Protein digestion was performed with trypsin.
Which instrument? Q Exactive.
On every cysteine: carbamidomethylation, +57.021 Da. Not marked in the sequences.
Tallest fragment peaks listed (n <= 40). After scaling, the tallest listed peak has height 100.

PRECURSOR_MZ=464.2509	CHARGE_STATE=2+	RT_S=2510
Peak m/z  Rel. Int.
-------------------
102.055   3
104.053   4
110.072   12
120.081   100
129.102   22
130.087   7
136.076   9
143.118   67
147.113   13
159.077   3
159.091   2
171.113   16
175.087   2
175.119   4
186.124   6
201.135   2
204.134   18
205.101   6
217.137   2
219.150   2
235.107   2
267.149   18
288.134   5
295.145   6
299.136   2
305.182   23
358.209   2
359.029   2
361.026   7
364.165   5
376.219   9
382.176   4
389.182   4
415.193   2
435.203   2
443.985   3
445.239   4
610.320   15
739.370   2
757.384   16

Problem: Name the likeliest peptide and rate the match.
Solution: AVFFSATGK - 99%

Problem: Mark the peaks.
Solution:
120.081 → imm(F)
129.102 → y1-H2O
130.087 → y1-NH3
143.118 → a2
147.113 → y1
159.077 → internal-SA
171.113 → b2
186.124 → y2-H2O
204.134 → y2
235.107 → internal-FS
267.149 → internal-FF-CO
295.145 → internal-FF
305.182 → y3
358.209 → y4-H2O
364.165 → internal-FFS-H2O
376.219 → y4
382.176 → internal-FFS
445.239 → y5-H2O
610.320 → y6
757.384 → y7

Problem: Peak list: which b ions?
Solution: b2.